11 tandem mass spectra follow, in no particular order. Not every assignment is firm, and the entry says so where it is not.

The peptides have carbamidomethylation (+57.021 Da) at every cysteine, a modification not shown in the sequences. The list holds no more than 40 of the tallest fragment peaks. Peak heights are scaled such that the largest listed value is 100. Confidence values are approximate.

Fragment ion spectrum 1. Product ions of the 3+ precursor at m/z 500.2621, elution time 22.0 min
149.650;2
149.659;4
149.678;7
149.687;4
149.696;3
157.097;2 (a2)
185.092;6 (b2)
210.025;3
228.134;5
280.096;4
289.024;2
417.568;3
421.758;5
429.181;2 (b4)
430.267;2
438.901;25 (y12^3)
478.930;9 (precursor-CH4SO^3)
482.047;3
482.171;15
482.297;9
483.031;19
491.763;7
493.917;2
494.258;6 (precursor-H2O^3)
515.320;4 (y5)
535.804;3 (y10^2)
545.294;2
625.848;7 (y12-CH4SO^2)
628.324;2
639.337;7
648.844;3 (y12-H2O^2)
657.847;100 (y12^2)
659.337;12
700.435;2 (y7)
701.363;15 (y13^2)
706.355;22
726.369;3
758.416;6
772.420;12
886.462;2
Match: PSPM(+15.99)SPWGKPTLGK
Posterior probability: 0.80
Competing matches: anything else - 0.20

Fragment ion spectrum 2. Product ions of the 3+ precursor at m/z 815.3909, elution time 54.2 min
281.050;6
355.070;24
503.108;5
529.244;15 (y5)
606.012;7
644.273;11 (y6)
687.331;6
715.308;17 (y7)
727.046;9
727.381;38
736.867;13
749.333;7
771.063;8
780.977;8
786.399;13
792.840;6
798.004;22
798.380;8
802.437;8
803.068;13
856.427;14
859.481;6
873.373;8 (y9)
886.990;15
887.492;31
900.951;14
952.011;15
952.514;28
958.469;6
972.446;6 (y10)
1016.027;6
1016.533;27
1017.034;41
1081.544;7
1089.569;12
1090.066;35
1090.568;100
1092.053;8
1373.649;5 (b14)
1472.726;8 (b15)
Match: NMITGAAQMDGGILVVSAADGPMPQ
Posterior probability: 0.90
Modifications: none
Matched intensity: 11%
Cleavage: one end was not made by the enzyme

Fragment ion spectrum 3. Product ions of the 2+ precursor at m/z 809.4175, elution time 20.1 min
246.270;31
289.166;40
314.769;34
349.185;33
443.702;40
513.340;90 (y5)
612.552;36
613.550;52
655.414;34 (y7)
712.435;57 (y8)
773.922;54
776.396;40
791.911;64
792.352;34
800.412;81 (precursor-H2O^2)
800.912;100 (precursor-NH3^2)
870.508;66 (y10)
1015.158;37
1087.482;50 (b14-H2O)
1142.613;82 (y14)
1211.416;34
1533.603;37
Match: VTSGMGGGTGTGAAPVVAK
Posterior probability: 0.90
Modifications: none
Matched intensity: 50%
Cleavage: one end was not made by the enzyme

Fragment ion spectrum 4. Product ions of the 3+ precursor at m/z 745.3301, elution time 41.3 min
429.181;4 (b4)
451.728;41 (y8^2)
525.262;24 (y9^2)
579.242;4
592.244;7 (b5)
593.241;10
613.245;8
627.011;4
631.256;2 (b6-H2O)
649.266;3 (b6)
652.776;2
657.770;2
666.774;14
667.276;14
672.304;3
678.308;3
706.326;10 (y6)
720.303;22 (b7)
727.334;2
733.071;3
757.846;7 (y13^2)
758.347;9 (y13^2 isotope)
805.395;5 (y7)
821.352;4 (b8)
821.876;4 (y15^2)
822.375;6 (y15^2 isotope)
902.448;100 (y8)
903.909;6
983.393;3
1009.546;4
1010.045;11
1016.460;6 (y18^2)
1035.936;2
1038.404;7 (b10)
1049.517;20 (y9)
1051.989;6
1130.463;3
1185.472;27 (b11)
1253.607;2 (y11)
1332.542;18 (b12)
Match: MAPEYGATCGFFPVDDESLK
Posterior probability: 0.99
Modifications: only the fixed ones
Matched intensity: 76%
Cleavage: one end was not made by the enzyme

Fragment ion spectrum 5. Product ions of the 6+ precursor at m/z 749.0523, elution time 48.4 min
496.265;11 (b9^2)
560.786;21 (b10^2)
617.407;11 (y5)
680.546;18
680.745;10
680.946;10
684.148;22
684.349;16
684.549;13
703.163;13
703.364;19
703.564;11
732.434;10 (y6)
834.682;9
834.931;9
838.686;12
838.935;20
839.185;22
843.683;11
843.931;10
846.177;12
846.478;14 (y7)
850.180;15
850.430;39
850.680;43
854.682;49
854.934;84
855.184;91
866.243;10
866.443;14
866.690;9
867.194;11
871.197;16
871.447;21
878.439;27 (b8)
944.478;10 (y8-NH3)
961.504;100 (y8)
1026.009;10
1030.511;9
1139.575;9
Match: LGEHNIDVLEGNEQFINAAK(+14.02)IITHPNFNGNTLDNDIMLIK
Posterior probability: 0.15
Competing matches: LGEHNIDVLEGNE(+14.02)QFINAAKIITHPNFNGNTLDNDIMLIK - 0.15; anything else - 0.70

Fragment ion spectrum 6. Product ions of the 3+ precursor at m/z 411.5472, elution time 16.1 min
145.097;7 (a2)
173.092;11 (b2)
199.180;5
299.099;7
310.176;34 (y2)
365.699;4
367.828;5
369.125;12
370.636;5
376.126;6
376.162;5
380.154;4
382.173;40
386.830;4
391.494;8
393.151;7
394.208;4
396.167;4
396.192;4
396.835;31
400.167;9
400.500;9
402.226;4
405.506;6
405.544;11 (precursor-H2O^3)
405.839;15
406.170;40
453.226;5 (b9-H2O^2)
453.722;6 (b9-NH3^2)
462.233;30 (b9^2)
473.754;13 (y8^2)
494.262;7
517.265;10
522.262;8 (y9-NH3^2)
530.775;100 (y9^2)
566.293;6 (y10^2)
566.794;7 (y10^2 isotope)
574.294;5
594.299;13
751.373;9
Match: TANGITHIDYK
Posterior probability: 0.65
Competing matches: anything else - 0.35

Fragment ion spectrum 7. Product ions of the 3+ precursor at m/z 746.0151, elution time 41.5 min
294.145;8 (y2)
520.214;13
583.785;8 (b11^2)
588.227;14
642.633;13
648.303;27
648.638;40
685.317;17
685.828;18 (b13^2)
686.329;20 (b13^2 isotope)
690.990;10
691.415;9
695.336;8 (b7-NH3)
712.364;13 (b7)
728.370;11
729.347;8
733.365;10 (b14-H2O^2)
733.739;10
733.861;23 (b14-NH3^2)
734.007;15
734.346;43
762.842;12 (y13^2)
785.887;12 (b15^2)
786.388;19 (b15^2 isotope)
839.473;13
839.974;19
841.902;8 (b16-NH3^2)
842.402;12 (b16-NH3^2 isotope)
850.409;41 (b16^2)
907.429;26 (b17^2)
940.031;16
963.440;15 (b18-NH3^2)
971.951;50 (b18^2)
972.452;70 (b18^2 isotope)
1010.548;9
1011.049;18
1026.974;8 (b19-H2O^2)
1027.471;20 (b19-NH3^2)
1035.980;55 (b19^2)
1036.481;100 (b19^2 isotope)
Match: QANVDAIHPGYGFLSENEQF
Posterior probability: 0.90
Modifications: none
Matched intensity: 65%
Cleavage: one end was not made by the enzyme

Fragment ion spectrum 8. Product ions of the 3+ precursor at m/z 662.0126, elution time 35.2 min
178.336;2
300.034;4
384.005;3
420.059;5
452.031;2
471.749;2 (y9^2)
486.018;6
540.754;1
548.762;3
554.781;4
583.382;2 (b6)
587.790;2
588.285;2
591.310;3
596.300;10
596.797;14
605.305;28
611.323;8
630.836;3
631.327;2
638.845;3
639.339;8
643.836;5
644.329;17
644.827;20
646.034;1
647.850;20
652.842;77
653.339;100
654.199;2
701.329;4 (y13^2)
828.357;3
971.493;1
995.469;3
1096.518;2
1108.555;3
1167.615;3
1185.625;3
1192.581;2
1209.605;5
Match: AILTAIDEQSPDIAQGVDK
Posterior probability: 0.35
Competing matches: anything else - 0.65

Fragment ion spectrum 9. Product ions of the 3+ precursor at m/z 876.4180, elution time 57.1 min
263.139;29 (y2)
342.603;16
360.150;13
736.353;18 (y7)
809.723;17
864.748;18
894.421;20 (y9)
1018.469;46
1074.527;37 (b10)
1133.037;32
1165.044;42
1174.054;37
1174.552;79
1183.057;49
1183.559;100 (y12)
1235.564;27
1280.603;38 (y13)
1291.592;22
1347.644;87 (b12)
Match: IGMPENATFICIPTTSGTGSEVTPF
Posterior probability: 0.90
Modifications: only the fixed ones
Matched intensity: 45%
Cleavage: one end was not made by the enzyme

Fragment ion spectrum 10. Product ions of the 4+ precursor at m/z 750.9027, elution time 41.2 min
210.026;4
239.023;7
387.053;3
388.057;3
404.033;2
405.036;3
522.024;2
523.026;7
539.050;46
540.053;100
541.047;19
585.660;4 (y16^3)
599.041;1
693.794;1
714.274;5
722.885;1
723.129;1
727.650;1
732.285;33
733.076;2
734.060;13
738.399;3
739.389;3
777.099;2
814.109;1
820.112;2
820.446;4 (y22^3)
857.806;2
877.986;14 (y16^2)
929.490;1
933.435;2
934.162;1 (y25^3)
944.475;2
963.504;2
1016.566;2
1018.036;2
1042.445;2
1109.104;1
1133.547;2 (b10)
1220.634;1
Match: LSNNIEIN(+0.98)AYIPGIGHNLQEHSVVLVR
Posterior probability: 0.25
Competing matches: LSN(+0.98)NIEINAYIPGIGHNLQEHSVVLVR - 0.10; LSNN(+0.98)IEINAYIPGIGHNLQEHSVVLVR - 0.10; anything else - 0.55

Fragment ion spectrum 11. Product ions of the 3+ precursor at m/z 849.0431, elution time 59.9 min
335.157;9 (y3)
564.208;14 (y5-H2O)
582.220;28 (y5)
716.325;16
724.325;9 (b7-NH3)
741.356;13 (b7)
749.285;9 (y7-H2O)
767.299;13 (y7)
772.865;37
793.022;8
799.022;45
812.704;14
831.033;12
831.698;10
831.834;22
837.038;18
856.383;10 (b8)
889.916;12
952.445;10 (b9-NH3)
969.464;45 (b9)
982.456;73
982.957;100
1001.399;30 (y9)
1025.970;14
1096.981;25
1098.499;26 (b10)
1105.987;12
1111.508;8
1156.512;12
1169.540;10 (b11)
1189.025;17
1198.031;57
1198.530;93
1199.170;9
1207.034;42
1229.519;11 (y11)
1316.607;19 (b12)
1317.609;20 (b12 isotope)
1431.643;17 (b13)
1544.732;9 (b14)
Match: GVNDNQLDIEAFDIFSNASCTTN
Posterior probability: 0.99
Modifications: only the fixed ones
Matched intensity: 32%
Cleavage: one end was not made by the enzyme

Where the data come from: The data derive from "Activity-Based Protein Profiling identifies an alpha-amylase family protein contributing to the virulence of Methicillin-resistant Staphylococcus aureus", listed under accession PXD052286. The analysed material came from Staphylococcus aureus. Live cells labelled with biotinylated probes (2 µM) or DMSO, lysed in RIPA, streptavidin enrichment, on-bead trypsin digestion, C18 cleanup; nanoLC C18 60 min gradient, Orbitrap Exploris 480 DDA Top20; Proteome Discoverer 2.5. Sample conditions: strain: USA300 JE2; material: cells; medium: tryptic soy agar with 100 mM MgCl2; time: 24 h growth; extract: streptavidin enrichment of probe-labelled proteins. Proteolysis: trypsin. Precursor fragmentation: CID.